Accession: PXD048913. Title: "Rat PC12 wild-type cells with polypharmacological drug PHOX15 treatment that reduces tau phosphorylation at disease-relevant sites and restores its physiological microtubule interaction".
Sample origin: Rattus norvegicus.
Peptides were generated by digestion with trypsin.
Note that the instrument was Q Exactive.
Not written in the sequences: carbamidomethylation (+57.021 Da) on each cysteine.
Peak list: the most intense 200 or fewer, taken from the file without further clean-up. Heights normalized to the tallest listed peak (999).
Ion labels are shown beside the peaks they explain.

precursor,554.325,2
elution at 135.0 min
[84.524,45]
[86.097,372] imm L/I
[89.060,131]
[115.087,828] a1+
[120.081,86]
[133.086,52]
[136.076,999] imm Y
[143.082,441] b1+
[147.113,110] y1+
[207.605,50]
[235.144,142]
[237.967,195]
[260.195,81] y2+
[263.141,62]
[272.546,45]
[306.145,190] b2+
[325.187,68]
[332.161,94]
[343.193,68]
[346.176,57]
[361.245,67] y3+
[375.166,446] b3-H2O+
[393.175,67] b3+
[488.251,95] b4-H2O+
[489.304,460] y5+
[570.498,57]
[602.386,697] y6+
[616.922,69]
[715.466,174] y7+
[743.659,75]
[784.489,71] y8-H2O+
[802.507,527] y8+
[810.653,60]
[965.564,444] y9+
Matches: {"(+43.01)-VYSILGATLK": "85%"}
Modifications: carbamylation on the N-terminus
Calculated mass: 1106.6336 Da
Bonds covered: 8 of 9
Species: Rattus norvegicus
Residues whose order the peaks leave open: G6-A7